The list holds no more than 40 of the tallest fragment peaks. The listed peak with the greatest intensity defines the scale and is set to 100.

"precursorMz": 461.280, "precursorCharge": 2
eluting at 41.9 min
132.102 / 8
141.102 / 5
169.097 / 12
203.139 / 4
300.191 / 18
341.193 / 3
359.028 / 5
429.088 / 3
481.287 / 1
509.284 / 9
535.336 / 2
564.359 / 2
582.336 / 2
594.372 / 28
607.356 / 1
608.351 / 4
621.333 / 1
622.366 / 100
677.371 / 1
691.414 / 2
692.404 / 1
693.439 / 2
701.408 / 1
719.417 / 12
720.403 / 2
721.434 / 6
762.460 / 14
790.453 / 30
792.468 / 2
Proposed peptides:
  SPRPALPAL: 99%
Modified residues: none
Molecular formula: C42H72N12O11
Monoisotopic mass: 920.5444 Da
Backbone bonds with an ion: 5 of 8
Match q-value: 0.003
Protein: Intercellular adhesion molecule 1 (ICAM1, P05362)
Peaks accounted for: b6+ = 622.366; b8+ = 790.453; a6+ = 594.372; y3+ = 300.191; a8+ = 762.460; b7+ = 719.417; PA internal = 169.097; b5+ = 509.284; y1+ = 132.102; PA-CO internal = 141.102; y2+ = 203.139; b3+ = 341.193; PRPAL internal = 535.336; a5+ = 481.287; b7-H2O+ = 701.408

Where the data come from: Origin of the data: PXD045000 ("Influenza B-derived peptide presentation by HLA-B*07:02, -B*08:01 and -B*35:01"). Organism: Homo sapiens. Recorded for this sample: strain: C1R.B*07:02; material: B-lymphoblastoid cells; genotype: transfected with HLA-B*07:02; treatment: uninfected; extract: HLA class I peptides immunopurified with W6/32 antibody; fraction: pool 9. A protease was not used on the sample before the peptides were measured. The spectra were recorded on Q Exactive.